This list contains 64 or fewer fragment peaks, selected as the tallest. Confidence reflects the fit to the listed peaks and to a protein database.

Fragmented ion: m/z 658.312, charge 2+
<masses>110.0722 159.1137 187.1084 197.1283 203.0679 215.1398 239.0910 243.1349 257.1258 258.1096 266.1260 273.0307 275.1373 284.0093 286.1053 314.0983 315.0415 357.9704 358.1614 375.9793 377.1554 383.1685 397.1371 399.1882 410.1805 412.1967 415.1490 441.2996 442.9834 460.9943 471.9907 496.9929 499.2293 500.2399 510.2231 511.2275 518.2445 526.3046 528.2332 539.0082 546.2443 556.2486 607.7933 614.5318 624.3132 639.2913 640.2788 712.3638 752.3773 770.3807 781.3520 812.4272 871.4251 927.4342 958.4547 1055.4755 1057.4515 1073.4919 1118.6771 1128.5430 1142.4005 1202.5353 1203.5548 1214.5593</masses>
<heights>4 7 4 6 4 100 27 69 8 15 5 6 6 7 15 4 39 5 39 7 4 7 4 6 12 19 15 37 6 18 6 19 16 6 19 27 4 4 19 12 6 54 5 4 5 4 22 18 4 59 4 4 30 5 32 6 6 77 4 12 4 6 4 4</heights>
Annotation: 275.14 y2, 412.20 y3, 499.23 y4, 556.25 y5, 770.38 y7, 871.43 y8, 958.45 y9, 1073.49 y10, 1202.54 y11, 243.13 b2, 358.16 b3, 546.24 b5, 257.13 y2-H2O, 258.11 y2-NH3, 639.29 y6-H2O, 640.28 y6-NH3, 752.38 y7-H2O, 1055.48 y10-H2O, 528.23 b5-H2O, 215.14 a2, 518.24 a5, 203.07 int(DS), 266.13 int(HQ), 383.17 int(TGSH), 410.18 int(GSHQ), 110.07 imm(H)
Match: LEDSTITGSHQQ (99%)
PTMs: none | Formula: C53H86N16O23 | Cleavages seen: 9 of 11 | Observed mass: 1314.609 Da

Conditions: The specimen is from Homo sapiens. Peptides were fragmented with HCD.